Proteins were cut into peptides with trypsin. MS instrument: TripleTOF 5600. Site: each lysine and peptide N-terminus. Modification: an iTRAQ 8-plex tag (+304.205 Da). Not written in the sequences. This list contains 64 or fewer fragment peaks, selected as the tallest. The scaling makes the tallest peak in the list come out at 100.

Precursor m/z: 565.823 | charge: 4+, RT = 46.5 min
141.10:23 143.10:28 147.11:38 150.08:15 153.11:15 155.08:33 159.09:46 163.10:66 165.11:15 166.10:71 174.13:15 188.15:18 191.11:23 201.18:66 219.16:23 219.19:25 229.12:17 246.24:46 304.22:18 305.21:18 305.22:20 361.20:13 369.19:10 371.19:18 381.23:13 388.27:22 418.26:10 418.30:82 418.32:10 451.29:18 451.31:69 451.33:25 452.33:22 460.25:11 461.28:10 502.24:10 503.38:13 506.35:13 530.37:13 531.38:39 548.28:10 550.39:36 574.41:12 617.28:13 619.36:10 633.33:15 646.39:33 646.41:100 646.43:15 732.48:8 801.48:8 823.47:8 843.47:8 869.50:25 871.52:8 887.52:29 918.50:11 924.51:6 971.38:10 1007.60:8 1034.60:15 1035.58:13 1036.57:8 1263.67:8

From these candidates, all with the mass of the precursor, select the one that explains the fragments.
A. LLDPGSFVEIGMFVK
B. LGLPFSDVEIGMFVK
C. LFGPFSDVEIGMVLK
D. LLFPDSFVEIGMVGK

Chosen: A (LLDPGSFVEIGMFVK).

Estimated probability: 0.99
What each peak is: 646.41 b3; 418.30 b1; 451.31 y1; 531.38 b2; 550.39 y2; 887.52 b6; 869.50 b6-H2O; 1034.60 b7; 503.38 a2